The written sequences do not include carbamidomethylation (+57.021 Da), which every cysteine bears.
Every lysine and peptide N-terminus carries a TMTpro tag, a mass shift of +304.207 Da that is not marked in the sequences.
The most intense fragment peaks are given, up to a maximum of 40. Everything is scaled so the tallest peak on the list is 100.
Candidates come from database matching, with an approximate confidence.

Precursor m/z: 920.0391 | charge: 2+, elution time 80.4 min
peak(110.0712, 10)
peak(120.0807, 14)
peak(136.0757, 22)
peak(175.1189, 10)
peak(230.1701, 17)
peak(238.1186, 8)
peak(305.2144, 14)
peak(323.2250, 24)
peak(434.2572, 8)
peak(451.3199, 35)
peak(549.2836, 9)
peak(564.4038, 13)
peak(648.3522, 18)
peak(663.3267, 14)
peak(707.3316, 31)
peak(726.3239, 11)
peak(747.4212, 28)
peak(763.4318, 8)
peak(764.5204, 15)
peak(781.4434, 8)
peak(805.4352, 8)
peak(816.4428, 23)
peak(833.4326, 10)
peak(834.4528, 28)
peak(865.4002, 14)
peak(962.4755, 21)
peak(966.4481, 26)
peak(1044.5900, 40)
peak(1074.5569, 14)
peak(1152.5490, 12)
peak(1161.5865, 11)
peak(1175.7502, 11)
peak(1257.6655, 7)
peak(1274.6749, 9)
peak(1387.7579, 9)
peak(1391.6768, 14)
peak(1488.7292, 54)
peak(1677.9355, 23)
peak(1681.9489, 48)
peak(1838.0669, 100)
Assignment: ENDGLEISLIK
Probability: 98%
Could also be: none in contention
Modified residues: only the fixed ones
Elemental formula: C69[13C]14H141N15[15N]4O26
Theoretical neutral mass: 1838.0646 Da
Matched intensity: 18%
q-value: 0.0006
Protein: NudC domain-containing protein 1 (Nudcd1, A0A9K3Y8F7)
Residues the ladder does not order: N2-D3, G4-L5, S8-L9
Peak identities:
ion	m/z
y1	451.32
y2	564.40
y4	764.52
b1	434.26
b3	663.33
b5	833.43
b6	962.48
b9-H2O	1257.67
a5	805.44
tag ion	305.21

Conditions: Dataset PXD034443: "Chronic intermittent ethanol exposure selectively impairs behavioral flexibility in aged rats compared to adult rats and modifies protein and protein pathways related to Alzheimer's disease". The specimen is from Rattus norvegicus. Experimental condition: material: hippocampus; time: young adult (8 weeks old at start); tmt mix: ethanol gavage and water gavage rats; fraction: 22. Protease for the digest: trypsin. These spectra were measured on Q Exactive HF.